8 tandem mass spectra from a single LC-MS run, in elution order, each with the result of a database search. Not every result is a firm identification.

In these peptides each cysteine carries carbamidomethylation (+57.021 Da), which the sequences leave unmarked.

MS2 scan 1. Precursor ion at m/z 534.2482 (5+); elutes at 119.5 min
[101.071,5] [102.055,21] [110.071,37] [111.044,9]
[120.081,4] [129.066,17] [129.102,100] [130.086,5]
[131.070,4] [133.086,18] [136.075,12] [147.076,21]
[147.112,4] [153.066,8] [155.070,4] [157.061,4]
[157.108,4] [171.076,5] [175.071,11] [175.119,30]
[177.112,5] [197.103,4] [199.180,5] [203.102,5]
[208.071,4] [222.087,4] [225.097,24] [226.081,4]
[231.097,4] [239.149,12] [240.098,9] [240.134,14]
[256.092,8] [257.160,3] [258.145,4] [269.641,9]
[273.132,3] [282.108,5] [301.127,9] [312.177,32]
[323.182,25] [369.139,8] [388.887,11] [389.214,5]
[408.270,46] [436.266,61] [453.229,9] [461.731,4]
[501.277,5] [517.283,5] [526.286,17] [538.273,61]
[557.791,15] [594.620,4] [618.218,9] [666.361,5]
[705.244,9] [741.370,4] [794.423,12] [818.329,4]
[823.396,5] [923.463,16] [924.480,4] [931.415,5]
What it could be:
1) SSSTELLSHY[Phospho]DSDIKEQKPEHR selected as M+1 [0.45]
2) SSSTELLS[Phospho]HYDSDIKEQKPEHR selected as M+1 [0.15]
3) SSS[Phospho]TELLSHYDSDIKEQKPEHR selected as M+1 [0.15]
4) SSST[Phospho]ELLSHYDSDIKEQKPEHR selected as M+1 [0.10]
Same sequence; the site is what is uncertain.
Labelled peaks for the leading candidate: 538.273 [y4]; 110.071 [immonium H]; 312.177 [y2]; 175.119 [y1]; 147.076 [a2]; 102.055 [immonium E]; 526.286 [y8²⁺]; 923.463 [y7]; 794.423 [y6]; 136.075 [immonium Y]; 175.071 [b2]; 388.887 [y9³⁺]; 453.229 [y7-H2O²⁺]; 269.641 [y4²⁺]; 517.283 [y8-H2O²⁺]; 931.415 [y14²⁺]; 666.361 [y5]; 101.071 [immonium Q]; 157.108 [y1-H2O]; 157.061 [b2-H2O]; 741.370 [y12²⁺]

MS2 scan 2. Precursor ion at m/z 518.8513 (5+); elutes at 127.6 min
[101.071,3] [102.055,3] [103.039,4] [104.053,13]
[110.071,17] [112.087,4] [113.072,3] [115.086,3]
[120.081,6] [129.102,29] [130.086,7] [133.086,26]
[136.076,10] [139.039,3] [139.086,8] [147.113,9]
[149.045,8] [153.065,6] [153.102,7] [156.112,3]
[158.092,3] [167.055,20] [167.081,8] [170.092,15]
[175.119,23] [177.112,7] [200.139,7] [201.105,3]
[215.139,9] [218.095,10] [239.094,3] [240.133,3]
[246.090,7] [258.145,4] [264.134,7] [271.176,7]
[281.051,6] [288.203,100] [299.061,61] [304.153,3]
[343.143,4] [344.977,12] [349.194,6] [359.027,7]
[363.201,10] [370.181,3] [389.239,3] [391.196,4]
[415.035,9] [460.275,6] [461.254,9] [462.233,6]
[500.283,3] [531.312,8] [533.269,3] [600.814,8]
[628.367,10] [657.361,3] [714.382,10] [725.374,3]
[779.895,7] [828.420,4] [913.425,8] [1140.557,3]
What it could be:
1) NMQAKS[Phospho]PPPMNLGMNNRKPDLR selected as M+1 [0.99]
Labelled peaks: 288.203 [y2]; 175.119 [y1]; 104.053 [immonium M]; 714.382 [y12²⁺]; 218.095 [a2]; 628.367 [y5]; 600.814 [y10²⁺]; 779.895 [y13²⁺]; 271.176 [y2-NH3]; 246.090 [b2]; 828.420 [y14²⁺]; 343.143 [PMN internal]; 112.087 [immonium R-NH3]; 101.071 [immonium Q]; 370.181 [b7-H3PO4²⁺]; 657.361 [y11²⁺]; 158.092 [y1-NH3]; 500.283 [y4]

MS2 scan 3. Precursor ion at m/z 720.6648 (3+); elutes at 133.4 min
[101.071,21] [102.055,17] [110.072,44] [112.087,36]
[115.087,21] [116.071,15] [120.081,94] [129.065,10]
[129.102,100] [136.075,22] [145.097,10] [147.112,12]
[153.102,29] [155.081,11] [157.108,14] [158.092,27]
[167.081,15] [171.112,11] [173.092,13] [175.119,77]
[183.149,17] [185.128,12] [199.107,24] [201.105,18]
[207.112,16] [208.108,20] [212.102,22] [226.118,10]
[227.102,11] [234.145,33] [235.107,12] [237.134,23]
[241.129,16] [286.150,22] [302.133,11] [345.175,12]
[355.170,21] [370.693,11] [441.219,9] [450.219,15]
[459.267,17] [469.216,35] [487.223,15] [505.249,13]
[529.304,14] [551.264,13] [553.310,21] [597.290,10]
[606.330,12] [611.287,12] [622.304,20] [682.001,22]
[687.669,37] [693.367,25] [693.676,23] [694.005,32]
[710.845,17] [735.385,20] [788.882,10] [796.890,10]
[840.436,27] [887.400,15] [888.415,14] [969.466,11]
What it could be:
1) RES[Phospho]NPRQNQEFSFGNLR selected as M+1 [0.99]
Labelled peaks: 120.081 [immonium F]; 175.119 [y1]; 687.669 [prec-H3PO4³⁺]; 112.087 [immonium R-NH3]; 469.216 [b4-H3PO4]; 840.436 [y7]; 158.092 [y1-NH3]; 693.367 [y6]; 286.150 [b2]; 355.170 [b3-H3PO4]; 101.071 [immonium Q]; 102.055 [immonium E]; 459.267 [y4]; 887.400 [b15-H3PO4²⁺]; 157.108 [y1-H2O]; 888.415 [y15-H3PO4²⁺]; 235.107 [b4-H3PO4²⁺]; 611.287 [b10-H3PO4²⁺]; 606.330 [y5]; 969.466 [y8]; 796.890 [y13²⁺]; 597.290 [y10-H2O²⁺]

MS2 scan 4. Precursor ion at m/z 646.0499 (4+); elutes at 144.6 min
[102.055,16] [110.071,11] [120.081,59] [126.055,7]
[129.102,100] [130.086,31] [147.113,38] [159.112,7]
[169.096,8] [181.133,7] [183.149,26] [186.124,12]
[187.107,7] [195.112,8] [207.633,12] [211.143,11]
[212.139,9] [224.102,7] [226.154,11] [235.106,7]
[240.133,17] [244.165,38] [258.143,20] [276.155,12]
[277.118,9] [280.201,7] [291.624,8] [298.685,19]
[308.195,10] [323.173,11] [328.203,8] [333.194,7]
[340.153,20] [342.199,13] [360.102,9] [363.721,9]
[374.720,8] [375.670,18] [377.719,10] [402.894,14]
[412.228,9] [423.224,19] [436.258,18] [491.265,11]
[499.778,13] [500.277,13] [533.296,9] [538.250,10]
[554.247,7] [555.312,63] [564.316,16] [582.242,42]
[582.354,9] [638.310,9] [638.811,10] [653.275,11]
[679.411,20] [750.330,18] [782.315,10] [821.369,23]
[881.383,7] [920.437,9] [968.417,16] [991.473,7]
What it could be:
1) TRRLS[Phospho]SAST[Phospho]GKPPLSVEDDFEK selected as M+1 [0.35]
2) TRRLS[Phospho]SAS[Phospho]TGKPPLSVEDDFEK selected as M+1 [0.25]
3) TRRLS[Phospho]SASTGKPPLS[Phospho]VEDDFEK selected as M+1 [0.10]
4) T[Phospho]RRLSSAST[Phospho]GKPPLSVEDDFEK selected as M+1 [0.05]
Same sequence; the site is what is uncertain.
Labelled peaks for the leading candidate: 129.102 [y1-H2O]; 120.081 [immonium F]; 147.113 [y1]; 130.086 [y1-NH3]; 821.369 [y14²⁺]; 258.143 [y2-H2O]; 298.685 [b5-H3PO4²⁺]; 423.224 [y3]; 750.330 [b13²⁺]; 968.417 [y8]; 102.055 [immonium E]; 342.199 [b6-H3PO4²⁺]; 207.633 [b3²⁺]; 276.155 [y2]; 653.275 [y5]; 538.250 [y4]; 308.195 [PPL internal]; 638.811 [y11²⁺ iso1]; 782.315 [y6]; 377.719 [b7-H3PO4²⁺]; 360.102 [EDD internal]; 638.310 [y11²⁺]; 881.383 [y7]

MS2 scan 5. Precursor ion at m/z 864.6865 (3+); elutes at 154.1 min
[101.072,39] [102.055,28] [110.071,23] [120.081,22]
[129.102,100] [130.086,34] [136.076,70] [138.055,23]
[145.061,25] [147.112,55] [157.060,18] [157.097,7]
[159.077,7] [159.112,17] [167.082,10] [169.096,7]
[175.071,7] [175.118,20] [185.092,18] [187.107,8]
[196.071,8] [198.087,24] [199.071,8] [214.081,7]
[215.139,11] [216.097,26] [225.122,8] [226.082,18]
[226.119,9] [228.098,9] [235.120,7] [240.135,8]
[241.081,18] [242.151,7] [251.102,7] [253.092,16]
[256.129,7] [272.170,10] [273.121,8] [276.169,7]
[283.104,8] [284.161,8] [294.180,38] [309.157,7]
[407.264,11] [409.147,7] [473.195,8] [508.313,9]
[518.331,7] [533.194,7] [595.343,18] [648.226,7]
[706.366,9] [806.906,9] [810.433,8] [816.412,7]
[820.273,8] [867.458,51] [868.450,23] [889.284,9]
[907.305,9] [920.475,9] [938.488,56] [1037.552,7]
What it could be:
1) YSQGDDDGSSSSGGS[Phospho]SVAGSQSTLFK selected as M+1 [0.20]
2) YS[Phospho]QGDDDGSSSSGGSSVAGSQSTLFK selected as M+1 [0.15]
3) YSQGDDDGSSSSGGSS[Phospho]VAGSQSTLFK selected as M+1 [0.10]
4) YSQGDDDGSSSS[Phospho]GGSSVAGSQSTLFK selected as M+1 [0.10]
Same sequence; the site is what is uncertain.
Labelled peaks for the leading candidate: 129.102 [y1-H2O]; 136.076 [immonium Y]; 938.488 [y9]; 147.112 [y1]; 867.458 [y8]; 101.072 [immonium Q]; 294.180 [y2]; 130.086 [y1-NH3]; 216.097 [AGS internal]; 198.087 [AGS-H2O internal]; 120.081 [immonium F]; 595.343 [y5]; 407.264 [y3]; 508.313 [y4]; 907.305 [b9-H2O]; 920.475 [y9-H2O]; 810.433 [y7]; 820.273 [b8-H2O]; 273.121 [SQG internal]; 251.102 [b2]; 276.169 [y2-H2O]; 533.194 [b5-H2O]; 1037.552 [y10]; 648.226 [b6-H2O]

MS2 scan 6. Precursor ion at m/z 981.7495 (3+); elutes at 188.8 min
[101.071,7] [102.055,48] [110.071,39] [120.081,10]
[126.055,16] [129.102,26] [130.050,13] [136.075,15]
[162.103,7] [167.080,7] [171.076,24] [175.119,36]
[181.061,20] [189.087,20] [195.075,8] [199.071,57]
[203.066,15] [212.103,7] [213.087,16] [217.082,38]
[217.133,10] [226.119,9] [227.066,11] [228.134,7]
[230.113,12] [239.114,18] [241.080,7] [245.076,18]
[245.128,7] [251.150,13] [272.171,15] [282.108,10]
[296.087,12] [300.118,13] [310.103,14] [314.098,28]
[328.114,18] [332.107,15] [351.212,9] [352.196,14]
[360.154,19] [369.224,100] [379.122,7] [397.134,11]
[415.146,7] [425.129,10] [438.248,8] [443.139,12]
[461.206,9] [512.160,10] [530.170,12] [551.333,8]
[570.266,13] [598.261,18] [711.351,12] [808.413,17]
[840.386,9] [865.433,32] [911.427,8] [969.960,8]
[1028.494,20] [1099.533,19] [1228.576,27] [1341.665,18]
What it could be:
1) ESEDSETQPFDTHLEAYGPCLS[Phospho]PPR selected as M+1 [0.75]
Labelled peaks: 369.224 [y3]; 199.071 [b2-H2O]; 102.055 [a1]; 110.071 [immonium H]; 217.082 [b2]; 175.119 [y1]; 865.433 [y8-H3PO4]; 314.098 [SED-H2O internal]; 1228.576 [y11-H3PO4]; 189.087 [a2]; 1028.494 [y9-H3PO4]; 1099.533 [y10-H3PO4]; 360.154 [PFD internal]; 245.076 [ED internal]; 328.114 [b3-H2O]; 1341.665 [y12-H3PO4]; 239.114 [TH internal]; 598.261 [PFDTH internal]; 808.413 [y7-H3PO4]; 136.075 [immonium Y]; 203.066 [DS internal]; 272.171 [y2]; 332.107 [SED internal]; 352.196 [y3-NH3]; 251.150 [HL internal]; 530.170 [b5-H2O]; 230.113 [TQ internal]; 443.139 [b4-H2O]; 711.351 [y6-H3PO4]; 227.066 [ED-H2O internal]; 217.133 [PF-CO internal]; 120.081 [immonium F]; 461.206 [PFDT internal]; 351.212 [y3-H2O]; 226.119 [QP internal]; 969.960 [y17-H3PO4²⁺]; 438.248 [y4-H3PO4]; 551.333 [y5-H3PO4]; 245.128 [PF internal]; 101.071 [immonium Q]; 212.103 [TQ-H2O internal]

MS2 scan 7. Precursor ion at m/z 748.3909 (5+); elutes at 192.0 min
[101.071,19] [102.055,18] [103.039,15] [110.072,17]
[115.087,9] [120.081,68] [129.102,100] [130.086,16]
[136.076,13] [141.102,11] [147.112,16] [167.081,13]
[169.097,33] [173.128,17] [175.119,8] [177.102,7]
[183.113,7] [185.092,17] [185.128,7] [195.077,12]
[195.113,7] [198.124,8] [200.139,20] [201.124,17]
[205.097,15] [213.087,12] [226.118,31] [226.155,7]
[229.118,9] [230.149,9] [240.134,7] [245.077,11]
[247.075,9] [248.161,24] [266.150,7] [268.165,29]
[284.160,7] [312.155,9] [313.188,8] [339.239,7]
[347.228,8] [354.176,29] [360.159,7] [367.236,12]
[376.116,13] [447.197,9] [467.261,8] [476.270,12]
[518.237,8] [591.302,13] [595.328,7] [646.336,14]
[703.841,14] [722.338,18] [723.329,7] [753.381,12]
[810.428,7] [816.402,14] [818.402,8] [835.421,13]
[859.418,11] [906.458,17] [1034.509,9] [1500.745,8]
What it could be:
1) FGGGQAKTS[Phospho]PKPAVVETVTTAKPQQIQALMDEVTK selected as M+2 [0.85]
2) FGGGQAKT[Phospho]SPKPAVVETVTTAKPQQIQALMDEVTK selected as M+2 [0.10]
Same sequence; the site is what is uncertain.
Labelled peaks for the leading candidate: 129.102 [y1-H2O]; 120.081 [immonium F]; 354.176 [PQQ internal]; 268.165 [PAV internal]; 248.161 [y2]; 101.071 [immonium Q]; 102.055 [immonium E]; 722.338 [y6]; 906.458 [y8]; 147.112 [y1]; 130.086 [y1-NH3]; 205.097 [b2]; 703.841 [b14²⁺]; 816.402 [b9-H3PO4]; 646.336 [b7]; 591.302 [y5]; 835.421 [y7]; 376.116 [MDE internal]; 476.270 [y4]; 753.381 [b15²⁺]; 367.236 [PAVV internal]; 859.418 [b17-H2O²⁺]; 230.149 [y2-H2O]; 447.197 [b5]; 1034.509 [y9]; 313.188 [IQA internal]; 347.228 [y3]; 467.261 [PQQI internal]; 818.402 [y7-NH3]; 518.237 [b6]; 360.159 [LMD internal]; 810.428 [y22³⁺]; 177.102 [a2]

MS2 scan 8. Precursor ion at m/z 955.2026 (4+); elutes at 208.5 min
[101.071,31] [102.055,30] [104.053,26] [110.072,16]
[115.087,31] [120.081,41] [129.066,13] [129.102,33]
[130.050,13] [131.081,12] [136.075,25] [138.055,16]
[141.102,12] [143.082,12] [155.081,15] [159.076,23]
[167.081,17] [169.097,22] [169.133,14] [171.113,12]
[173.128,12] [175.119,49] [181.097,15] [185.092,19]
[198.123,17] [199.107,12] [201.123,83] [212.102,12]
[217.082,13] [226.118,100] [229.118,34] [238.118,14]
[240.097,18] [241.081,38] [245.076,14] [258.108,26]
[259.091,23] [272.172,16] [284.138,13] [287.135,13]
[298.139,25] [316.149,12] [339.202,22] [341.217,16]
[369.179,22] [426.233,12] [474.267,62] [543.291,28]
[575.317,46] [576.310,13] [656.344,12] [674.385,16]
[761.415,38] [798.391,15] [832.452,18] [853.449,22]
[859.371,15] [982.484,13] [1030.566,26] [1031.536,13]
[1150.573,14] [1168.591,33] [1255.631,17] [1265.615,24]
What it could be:
1) DISAQEGAS[Phospho]PASLMAMGTTSPQLSLSSSPTASVTPTTR selected as M+2 [0.20]
2) DISAQEGASPASLMAMGTTSPQLSLSSS[Phospho]PTASVTPTTR selected as M+2 [0.10]
3) DISAQEGASPAS[Phospho]LMAMGTTSPQLSLSSSPTASVTPTTR selected as M+2 [0.10]
4) DISAQEGASPASLMAMGTTS[Phospho]PQLSLSSSPTASVTPTTR selected as M+2 [0.05]
Same sequence; the site is what is uncertain.
Labelled peaks for the leading candidate: 201.123 [a2]; 474.267 [y4]; 175.119 [y1]; 575.317 [y5]; 761.415 [y7]; 229.118 [b2]; 101.071 [immonium Q]; 102.055 [immonium E]; 104.053 [immonium M]; 258.108 [EGA internal]; 298.139 [b3-H2O]; 339.202 [PQL internal]; 369.179 [b4-H2O]; 832.452 [y8]; 240.097 [EGA-H2O internal]; 674.385 [y6]; 287.135 [SAQ internal]; 316.149 [b3]; 426.233 [SPQL internal]

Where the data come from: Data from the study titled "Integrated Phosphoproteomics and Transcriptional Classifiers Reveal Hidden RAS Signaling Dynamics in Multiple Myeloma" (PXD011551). This one is from Homo sapiens. Experimental condition: health: multiple myeloma; strain: MM.1S; extract: phosphopeptide enrichment (Fe3+-IMAC). Digestion of the proteins employed trypsin. MS instrument: Q Exactive Plus | fragmentation: HCD.